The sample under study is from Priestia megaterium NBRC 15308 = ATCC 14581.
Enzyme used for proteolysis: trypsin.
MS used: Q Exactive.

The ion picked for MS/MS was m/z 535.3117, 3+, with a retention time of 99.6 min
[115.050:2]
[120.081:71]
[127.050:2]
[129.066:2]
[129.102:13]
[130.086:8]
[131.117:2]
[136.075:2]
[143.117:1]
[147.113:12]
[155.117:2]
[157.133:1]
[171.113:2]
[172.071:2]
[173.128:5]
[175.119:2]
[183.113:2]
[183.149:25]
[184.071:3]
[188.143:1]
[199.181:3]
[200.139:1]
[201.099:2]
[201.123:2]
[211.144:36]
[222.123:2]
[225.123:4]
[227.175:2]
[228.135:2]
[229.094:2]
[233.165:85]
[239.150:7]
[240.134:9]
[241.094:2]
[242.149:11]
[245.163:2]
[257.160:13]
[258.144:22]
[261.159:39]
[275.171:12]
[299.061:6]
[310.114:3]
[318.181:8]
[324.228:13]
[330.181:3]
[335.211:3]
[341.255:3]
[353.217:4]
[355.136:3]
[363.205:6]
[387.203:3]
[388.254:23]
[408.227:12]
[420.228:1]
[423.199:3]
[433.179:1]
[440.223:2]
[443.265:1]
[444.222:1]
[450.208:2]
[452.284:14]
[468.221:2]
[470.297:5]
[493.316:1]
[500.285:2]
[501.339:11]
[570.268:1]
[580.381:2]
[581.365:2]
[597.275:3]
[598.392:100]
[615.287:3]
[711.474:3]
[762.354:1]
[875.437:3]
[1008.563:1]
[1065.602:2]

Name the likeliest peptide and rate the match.
FIFIGGGGGSLPLLQK
P(correct): 0.99
Close rivals: -

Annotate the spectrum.
147.113 y1; 275.171 y2; 388.254 y3; 501.339 y4; 598.392 y5; 711.474 y6; 261.159 b2; 408.227 b3; 129.102 y1-H2O; 130.086 y1-NH3; 257.160 y2-H2O; 258.144 y2-NH3; 581.365 y5-NH3; 1065.602 y12-H2O; 875.437 b10-H2O; 233.165 a2; 115.050 internal GG; 143.117 internal IG-CO; 171.113 internal IG; 172.071 internal GGG; 173.128 internal SL-CO; 183.113 internal SL-H2O; 183.149 internal LP-CO; 199.181 internal LL-CO; 201.123 internal SL; 211.144 internal LP; 227.175 internal LL; 228.135 internal IGG; 229.094 internal GGGG; 242.149 internal LQ; 318.181 internal FIG; 324.228 internal LPL; 452.284 internal PLLQ; 120.081 Imm-F

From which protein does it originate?
Probable malate:quinone oxidoreductase (mqo, A0A0B6AR17), residues 238 to 253.